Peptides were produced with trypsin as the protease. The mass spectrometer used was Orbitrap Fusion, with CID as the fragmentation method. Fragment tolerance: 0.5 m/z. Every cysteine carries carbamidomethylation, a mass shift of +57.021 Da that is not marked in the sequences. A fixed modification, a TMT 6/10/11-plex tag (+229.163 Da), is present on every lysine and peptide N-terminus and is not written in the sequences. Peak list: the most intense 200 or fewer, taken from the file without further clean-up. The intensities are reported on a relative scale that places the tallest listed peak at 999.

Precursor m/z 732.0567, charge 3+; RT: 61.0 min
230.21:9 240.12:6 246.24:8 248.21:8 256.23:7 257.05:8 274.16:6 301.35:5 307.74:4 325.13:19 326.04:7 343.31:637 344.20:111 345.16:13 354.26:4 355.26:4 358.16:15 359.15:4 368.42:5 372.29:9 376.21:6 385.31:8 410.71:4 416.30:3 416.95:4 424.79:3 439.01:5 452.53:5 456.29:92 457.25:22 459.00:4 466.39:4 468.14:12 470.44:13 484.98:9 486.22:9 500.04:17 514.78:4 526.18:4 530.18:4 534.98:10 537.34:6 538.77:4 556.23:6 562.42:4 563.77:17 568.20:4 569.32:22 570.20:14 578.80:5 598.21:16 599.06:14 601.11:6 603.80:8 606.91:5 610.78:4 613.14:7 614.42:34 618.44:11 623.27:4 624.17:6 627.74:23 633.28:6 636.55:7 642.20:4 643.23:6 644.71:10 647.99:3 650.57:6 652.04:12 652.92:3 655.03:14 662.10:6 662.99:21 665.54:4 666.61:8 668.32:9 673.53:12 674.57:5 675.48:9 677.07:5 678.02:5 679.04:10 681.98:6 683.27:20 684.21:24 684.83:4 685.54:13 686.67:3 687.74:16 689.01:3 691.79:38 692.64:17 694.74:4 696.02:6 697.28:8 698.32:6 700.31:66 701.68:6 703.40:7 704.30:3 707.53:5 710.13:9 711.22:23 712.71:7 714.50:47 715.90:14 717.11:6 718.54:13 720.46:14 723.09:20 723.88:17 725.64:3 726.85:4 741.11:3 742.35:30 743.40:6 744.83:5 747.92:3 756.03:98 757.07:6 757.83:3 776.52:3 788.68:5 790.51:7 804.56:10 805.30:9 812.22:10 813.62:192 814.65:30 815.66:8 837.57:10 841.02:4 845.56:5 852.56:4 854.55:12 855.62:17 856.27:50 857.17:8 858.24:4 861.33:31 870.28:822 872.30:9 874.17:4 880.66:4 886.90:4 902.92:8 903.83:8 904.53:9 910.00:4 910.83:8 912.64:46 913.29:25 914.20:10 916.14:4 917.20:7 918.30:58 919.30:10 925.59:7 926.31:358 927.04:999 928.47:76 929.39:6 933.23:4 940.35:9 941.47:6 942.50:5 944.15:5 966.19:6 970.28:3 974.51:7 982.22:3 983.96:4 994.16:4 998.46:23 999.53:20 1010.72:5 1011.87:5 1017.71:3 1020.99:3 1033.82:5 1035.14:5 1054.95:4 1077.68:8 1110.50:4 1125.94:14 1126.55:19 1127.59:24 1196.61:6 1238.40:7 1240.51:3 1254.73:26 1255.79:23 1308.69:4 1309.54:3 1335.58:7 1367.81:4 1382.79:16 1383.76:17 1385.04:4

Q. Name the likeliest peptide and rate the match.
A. QQQQQQQQQQDLIPAR
Confidence: 99%

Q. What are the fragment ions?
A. b12^2 or b5 at 870.28 | y3 at 343.31 | b13^2 at 926.31 | b11^2 at 813.62 | b10^2 at 756.03 | y4 at 456.29 | a4 at 714.50 | b9^2 at 691.79 | b3 at 614.42 | b4 at 742.35 | b8 at 1254.73 | y6 at 684.21 | b8 M+1 at 1255.79 | b8^2 at 627.74 | b6 at 998.46 | y4 M+1 at 457.25 | y5 at 569.32 | y11^2 at 662.99 | b4 M+1 at 743.40

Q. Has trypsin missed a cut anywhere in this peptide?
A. None present.

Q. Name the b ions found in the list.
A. b3, b4, b6, b8, b9, b10, b11 and b13.

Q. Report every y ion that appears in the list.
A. y3, y4, y5, y6 and y11.

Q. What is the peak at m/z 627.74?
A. Peak m/z 627.74 -> b8^2: the first 8 residues (QQQQQQQQ), charge 2+.